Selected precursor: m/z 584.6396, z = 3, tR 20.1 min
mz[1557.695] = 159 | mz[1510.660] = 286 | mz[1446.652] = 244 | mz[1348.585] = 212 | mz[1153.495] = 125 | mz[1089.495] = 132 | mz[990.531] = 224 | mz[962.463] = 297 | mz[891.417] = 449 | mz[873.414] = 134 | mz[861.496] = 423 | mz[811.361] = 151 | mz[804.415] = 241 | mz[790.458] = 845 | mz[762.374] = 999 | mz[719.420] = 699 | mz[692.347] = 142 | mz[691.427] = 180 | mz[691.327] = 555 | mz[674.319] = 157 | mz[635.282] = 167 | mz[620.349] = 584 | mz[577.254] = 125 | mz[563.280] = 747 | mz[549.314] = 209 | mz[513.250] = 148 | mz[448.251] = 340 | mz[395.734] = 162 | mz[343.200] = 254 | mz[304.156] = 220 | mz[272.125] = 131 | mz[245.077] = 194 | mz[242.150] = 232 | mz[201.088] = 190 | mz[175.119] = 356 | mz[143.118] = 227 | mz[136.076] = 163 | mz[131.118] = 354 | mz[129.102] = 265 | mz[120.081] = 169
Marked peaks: [(175.119, "y1 +R"), (448.251, "y4 +TAT"), (563.280, "y5 +D"), (762.374, "y7 +AQ"), (891.417, "y8 +E"), (962.463, "y9 +A"), (549.314, "b5"), (620.349, "b6 +A"), (719.420, "b7 +V"), (790.458, "b8 +A"), (395.734, "b8++"), (861.496, "b9 +A"), (990.531, "b10 +E"), (674.319, "y6-NH3"), (873.414, "y8-H2O"), (691.427, "a7"), (201.088, "internal-AE"), (242.150, "internal-AVA"), (272.125, "internal-AAE")]
ID: IAHAK(+27.99)AVAAEAQDTATR
How sure: high, 90%
Modifications: formylation on K5; Formula: C73H122N24O26; Calculated monoisotopic mass: 1750.8962 Da; Error: +0.4 ppm; Bond coverage: 9 of 16; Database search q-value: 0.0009; Species: Homo sapiens; Precursor neutral mass: 1750.897 Da

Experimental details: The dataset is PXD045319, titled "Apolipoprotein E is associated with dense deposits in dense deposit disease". The material is from Homo sapiens. The sample: material: laser-microdissected glomeruli (FFPE kidney biopsy). Proteolysis: trypsin.